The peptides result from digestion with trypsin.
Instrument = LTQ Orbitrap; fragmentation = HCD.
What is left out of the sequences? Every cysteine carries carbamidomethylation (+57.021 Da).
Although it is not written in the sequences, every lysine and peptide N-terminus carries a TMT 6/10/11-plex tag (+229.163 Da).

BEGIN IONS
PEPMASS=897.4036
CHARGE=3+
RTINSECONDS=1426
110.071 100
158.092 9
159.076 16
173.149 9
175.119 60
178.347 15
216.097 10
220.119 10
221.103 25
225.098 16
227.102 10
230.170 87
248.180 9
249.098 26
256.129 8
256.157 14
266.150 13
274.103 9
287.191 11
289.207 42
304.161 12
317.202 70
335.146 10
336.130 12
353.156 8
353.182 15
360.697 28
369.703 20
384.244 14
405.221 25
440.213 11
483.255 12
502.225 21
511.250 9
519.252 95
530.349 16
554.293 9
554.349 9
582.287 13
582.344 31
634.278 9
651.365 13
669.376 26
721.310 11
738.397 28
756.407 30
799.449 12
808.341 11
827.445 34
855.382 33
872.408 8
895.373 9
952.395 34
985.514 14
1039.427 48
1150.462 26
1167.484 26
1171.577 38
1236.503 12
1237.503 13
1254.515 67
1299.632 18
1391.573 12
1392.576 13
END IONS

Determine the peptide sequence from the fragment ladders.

Since the precursor at m/z 897.4036 has charge 3+, its neutral mass is 2689.189 Da.

Here is the y series, read from the C-terminus and starting from water plus a proton (19.018):
y1 175.119: +156.101 = R
y2 304.161: +129.042 = E
y4 519.252: +215.091 = tentatively N + T, or Q + S, order unknown
y5 634.278: +115.026 = D
y6 721.310: +87.032 = S
y7 808.341: +87.031 = S
y8 895.373: +87.032 = S
y9 952.395: +57.022 = G
y10 1039.427: +87.032 = S
y11 1167.484: +128.057 = Q
y12 1254.515: +87.031 = S
y13 1391.573: +137.058 = H
The gap from the last y ion to the whole peptide (MH+) is 1298.62, which corresponds to a gap that this step does not resolve

For the b series, read from the N-terminus and start from a proton (1.007):
b1 317.202: +316.195 = S with the terminal +229.16
b ion 582.344: +265.142 = a gap that this step does not resolve
b ion 669.376: +87.032 = S
b ion 756.407: +87.031 = S
b ion 827.445: +71.038 = A
b ion 985.514: +158.069 = tentatively A + S, or G + T, order unknown
b ion 1171.577: +186.063 = tentatively W, or A + D, or E + G, order unknown
b ion 1299.632: +128.055 = Q

Combined: S(265.142 Da)SSA(158.069 Da)(186.063 Da)QHSQSGSSSD(215.091 Da)ER. These steps give only the mass of each gap.

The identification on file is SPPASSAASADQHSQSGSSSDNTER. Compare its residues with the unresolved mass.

PPA weighs 265.143, for the gap of 265.142.
AS weighs 158.069, for the gap of 158.069.
AD weighs 186.064, for the gap of 186.063.
NT weighs 215.091, for the gap of 215.091.
Peptide mass: 2689.201 Da (calculated).

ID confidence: 0.99
Annotated peaks: imm H = 110.071; y1-NH3 = 158.092; internal AS = 159.076; y1 = 175.119; internal SQ = 216.097; internal HS = 225.098; cleaved tag = 230.170; internal PAS = 256.129; internal PPA = 266.150; internal SAD = 274.103; a1 = 289.207; y2 = 304.161; b1 = 317.202; internal QHS-H2O = 335.146; internal QHS = 353.156; internal PPAS = 353.182; internal PPASS = 440.213; y4-NH3 = 502.225; internal PPASSA = 511.250; y4 = 519.252; a4 = 554.349; b4 = 582.344; y5 = 634.278; b5-H2O = 651.365; b5 = 669.376; y6 = 721.310; b6-H2O = 738.397; b6 = 756.407; a7 = 799.449; y7 = 808.341; b7 = 827.445; y8 = 895.373; y9 = 952.395; b9 = 985.514; y10 = 1039.427; y11-NH3 = 1150.462; y11 = 1167.484; b11 = 1171.577; y12-H2O = 1236.503; y12-H2O iso1 = 1237.503; y12 = 1254.515; b12 = 1299.632; y13 = 1391.573; y13 iso1 = 1392.576